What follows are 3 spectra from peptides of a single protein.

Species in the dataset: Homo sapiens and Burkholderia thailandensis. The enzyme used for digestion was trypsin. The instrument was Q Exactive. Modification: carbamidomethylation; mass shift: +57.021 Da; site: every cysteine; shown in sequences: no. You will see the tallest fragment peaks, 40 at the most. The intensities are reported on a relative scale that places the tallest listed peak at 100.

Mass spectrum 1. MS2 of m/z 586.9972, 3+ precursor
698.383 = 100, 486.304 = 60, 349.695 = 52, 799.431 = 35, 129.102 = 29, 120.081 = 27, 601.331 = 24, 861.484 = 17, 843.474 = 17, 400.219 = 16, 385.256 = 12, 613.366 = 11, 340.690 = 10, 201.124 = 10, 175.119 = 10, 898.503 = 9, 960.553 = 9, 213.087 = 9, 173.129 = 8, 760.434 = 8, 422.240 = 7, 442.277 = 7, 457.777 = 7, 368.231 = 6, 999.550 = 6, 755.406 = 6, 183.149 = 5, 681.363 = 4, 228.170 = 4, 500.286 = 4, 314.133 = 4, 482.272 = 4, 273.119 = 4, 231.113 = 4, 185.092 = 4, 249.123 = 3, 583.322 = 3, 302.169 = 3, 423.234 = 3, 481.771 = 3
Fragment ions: 175.119 = y(1), 385.256 = y(3), 486.304 = y(4), 601.331 = y(5), 698.383 = y(6), 349.695 = y(6) 2+, 799.431 = y(7), 400.219 = y(7) 2+, 898.503 = y(8), 999.550 = y(9), 228.170 = b(2), 500.286 = b(5), 613.366 = b(6), 760.434 = b(7), 861.484 = b(8), 960.553 = b(9), 368.231 = y(3)-NH3, 583.322 = y(5)-H2O, 681.363 = y(6)-NH3, 340.690 = y(6)-H2O 2+, 482.272 = b(5)-H2O, 843.474 = b(8)-H2O, 422.240 = b(8)-H2O 2+, 173.129 = internal TV-CO, 185.092 = internal PD-CO, 201.124 = internal TV, 213.087 = internal PD, 231.113 = internal FT-H2O, 249.123 = internal FT, 273.119 = internal GNT, 302.169 = internal TVT, 314.133 = internal TPD, 120.081 = immonium F
Likeliest peptide: VKGNTLFTVTPDTPLR
How sure: confident, 99%
Alternatives: none close

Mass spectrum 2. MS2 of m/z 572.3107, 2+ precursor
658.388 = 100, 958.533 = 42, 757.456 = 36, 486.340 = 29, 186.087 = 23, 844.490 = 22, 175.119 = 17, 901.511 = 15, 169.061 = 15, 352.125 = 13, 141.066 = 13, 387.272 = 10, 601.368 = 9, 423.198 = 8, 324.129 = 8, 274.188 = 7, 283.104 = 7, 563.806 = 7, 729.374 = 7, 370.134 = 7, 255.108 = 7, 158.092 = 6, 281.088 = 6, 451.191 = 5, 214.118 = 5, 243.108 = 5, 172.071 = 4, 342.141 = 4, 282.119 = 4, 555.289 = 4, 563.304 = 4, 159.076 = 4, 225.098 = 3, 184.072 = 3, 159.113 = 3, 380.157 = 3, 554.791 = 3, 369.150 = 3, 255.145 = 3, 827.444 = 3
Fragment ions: 175.119 = y(1), 274.188 = y(2), 387.272 = y(3), 486.340 = y(4), 601.368 = y(5), 658.388 = y(6), 757.456 = y(7), 844.490 = y(8), 901.511 = y(9), 958.533 = y(10), 186.087 = b(2), 243.108 = b(3), 169.061 = b(2)-NH3, 225.098 = b(3)-H2O, 282.119 = b(4)-H2O, 283.104 = b(4)-NH3, 369.150 = b(5)-H2O, 370.134 = b(5)-NH3, 158.092 = a(2), 563.304 = precursor-H2O 2+, 172.071 = internal NG
Likeliest peptide: ANGGSVGDVLVR
How sure: confident, 99%
Alternatives: none close

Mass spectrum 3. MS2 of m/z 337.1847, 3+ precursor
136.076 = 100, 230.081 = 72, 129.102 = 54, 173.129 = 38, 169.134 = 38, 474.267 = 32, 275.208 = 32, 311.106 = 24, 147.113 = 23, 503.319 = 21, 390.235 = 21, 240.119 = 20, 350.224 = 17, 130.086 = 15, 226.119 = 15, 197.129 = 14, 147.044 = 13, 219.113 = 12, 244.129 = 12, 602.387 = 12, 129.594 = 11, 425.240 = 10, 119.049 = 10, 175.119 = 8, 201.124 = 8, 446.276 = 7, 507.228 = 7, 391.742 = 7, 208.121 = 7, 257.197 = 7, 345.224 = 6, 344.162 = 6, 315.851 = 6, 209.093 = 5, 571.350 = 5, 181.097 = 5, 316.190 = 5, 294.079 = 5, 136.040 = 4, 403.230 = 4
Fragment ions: 147.113 = y(1), 275.208 = y(2), 390.235 = y(3), 503.319 = y(4), 602.387 = y(5), 350.224 = y(6) 2+, 311.106 = b(2), 507.228 = b(4), 129.102 = y(1)-H2O, 130.086 = y(1)-NH3, 257.197 = y(2)-H2O, 129.594 = y(2)-NH3 2+, 344.162 = b(3)-CH4SO, 315.851 = precursor-CH4SO 3+, 425.240 = internal PVLD, 136.076 = immonium Y
Likeliest peptide: YM(ox)PVLDKK
How sure: confident, 99%
Alternatives: none close

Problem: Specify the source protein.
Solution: CBS domain protein (C7S16_0358, A0AAW9D3Q0, Burkholderia thailandensis).

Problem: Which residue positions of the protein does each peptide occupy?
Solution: VKGNTLFTVTPDTPLR (9-24), ANGGSVGDVLVR (61-72), YMPVLDKK (101-108).

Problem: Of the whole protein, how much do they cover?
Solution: 23% of the protein: 36 of 154 residues.